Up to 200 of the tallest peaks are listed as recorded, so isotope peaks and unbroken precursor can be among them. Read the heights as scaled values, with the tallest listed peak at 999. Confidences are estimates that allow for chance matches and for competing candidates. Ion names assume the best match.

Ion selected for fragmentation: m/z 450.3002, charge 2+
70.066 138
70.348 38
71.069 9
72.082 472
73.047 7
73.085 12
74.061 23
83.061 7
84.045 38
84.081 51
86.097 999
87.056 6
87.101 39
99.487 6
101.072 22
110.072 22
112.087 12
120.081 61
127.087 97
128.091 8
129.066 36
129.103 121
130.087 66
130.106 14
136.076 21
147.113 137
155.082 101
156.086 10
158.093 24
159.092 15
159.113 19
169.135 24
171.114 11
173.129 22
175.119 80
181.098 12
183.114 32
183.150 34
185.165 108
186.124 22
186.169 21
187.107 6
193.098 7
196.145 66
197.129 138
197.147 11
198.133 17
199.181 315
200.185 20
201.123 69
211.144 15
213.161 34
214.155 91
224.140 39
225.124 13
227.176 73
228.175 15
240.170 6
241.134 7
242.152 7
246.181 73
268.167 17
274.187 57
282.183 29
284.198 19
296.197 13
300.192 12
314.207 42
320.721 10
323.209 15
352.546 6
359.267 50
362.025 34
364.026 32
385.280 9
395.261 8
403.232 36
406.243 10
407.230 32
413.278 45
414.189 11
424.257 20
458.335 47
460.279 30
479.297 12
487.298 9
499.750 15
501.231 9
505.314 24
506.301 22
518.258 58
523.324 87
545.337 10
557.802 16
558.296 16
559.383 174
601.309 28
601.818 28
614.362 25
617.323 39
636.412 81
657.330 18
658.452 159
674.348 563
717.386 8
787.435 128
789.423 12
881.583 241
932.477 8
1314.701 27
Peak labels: 147.113: y1 +K | 246.181: y2 +V | 359.267: y3 +L | 458.335: y4 +V | 559.383: y5 +T | 658.452: y6 +V | 242.152: b2 +QI | 129.103: y1-H2O | 130.087: y1-NH3 | 320.721: y6-H2O 2+ | 224.140: b2-H2O | 225.124: b2-NH3 | 323.209: b3-H2O | 424.257: b4-H2O | 523.324: b5-H2O | 636.412: b6-H2O | 101.072: a1 | 214.155: a2 | 173.129: int. VT-CO | 183.114: int. VT-H2O | 185.165: int. IV-CO | 201.123: int. VT | 213.161: int. IV | 282.183: int. VTV-H2O | 296.197: int. IVT-H2O | 300.192: int. VTV | 314.207: int. IVT | 413.278: int. IVTV | 72.082: imm(V) | 74.061: imm(T) | 84.045: imm(Q-NH3) | 84.081: imm(K-NH3) | 86.097: imm(L/I) | 73.085: imm(V) 13C | 87.101: imm(L/I) 13C | 130.106: y1-H2O 13C | 186.169: int. IV-CO 13C
Possible identities:
1) QIVTVLVK, high, 99%
Formula: C42H78N10O11 | Explained intensity: 51% | Bonds covered: 6 of 7 | Protein: UDP-N-acetylmuramoyl-tripeptide--D-alanyl-D-alanine ligase (murF, A0AA42QVY6) | Protein positions: 425-432 | Observed mass: 898.586 Da

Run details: Origin (species): Enterobacter cloacae. Recorded for this sample: strain: ATCC 23355; material: cell lysate; extract: streptavidin enrichment of click-labelled proteins. For digestion, trypsin was used. Measured on Q Exactive Plus. Charge deconvolution was applied to those fragments whose charge was readable.